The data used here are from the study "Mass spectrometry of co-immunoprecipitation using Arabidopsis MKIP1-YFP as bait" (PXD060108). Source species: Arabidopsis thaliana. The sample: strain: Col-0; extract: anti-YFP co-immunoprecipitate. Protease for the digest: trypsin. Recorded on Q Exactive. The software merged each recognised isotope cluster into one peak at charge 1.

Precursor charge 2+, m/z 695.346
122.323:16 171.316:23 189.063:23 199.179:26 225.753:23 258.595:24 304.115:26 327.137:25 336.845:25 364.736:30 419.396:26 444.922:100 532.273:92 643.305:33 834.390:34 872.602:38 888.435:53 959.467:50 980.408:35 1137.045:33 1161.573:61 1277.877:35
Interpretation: IDTTALDQPNSSK
Conf.: 90%
Other contenders: nothing close
Modified residues: none
Chemical formula: C57H96N16O24
Calculated mass: 1388.6783 Da
Bonds covered: 4 of 12
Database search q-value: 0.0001
Neutral mass: 1388.677 Da
Peak identities:
  532.273 y5
  643.305 y6-NH3
  888.435 y8
  959.467 y9
  1161.573 y11